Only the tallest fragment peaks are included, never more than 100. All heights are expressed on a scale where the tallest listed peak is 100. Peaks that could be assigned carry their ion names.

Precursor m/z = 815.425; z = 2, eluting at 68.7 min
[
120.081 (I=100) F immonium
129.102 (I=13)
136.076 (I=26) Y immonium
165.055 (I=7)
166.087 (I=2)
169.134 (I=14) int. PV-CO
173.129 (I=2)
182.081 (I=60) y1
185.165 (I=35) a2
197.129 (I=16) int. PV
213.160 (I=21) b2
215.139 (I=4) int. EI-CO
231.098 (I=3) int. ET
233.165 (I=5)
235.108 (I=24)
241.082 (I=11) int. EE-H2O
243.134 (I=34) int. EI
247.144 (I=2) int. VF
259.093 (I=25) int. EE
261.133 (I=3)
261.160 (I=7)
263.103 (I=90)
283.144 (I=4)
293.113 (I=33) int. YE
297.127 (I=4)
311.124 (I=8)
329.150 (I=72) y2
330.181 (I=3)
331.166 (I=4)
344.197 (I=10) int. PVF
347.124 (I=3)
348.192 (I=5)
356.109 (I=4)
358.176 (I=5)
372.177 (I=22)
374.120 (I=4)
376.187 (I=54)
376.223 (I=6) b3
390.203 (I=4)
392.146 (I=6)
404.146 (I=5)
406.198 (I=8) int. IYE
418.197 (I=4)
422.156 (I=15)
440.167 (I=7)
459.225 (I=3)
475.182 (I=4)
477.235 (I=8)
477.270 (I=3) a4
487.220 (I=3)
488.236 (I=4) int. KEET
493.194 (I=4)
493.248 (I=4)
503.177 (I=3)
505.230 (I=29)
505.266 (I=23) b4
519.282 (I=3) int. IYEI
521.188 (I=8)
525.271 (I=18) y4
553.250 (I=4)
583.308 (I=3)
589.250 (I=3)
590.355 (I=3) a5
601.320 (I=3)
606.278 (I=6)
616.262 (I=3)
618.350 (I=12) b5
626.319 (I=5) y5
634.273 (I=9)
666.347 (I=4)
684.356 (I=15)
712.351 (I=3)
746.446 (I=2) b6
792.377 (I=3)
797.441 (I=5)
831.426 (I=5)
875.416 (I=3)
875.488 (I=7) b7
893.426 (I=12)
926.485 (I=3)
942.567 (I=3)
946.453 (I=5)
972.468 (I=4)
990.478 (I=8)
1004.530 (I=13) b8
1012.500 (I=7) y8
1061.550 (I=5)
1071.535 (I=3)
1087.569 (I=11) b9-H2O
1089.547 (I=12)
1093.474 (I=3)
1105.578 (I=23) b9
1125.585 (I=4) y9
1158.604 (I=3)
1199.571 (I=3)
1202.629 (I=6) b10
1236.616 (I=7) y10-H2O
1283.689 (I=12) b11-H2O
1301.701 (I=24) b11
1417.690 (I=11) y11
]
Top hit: VIYEIKEETPVFY (99%)
Monoisotopic mass: 1628.8338 Da; Intensity explained: 57%; Bonds covered: 11 of 12; From protein: Plexin-C1 (PLXNC1, O60486); Protein positions: 415-427

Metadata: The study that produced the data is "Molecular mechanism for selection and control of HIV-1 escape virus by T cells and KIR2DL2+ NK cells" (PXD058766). Organisms in this study: Homo sapiens and Human immunodeficiency virus 1. Protease: none. Instrument = Q Exactive HF.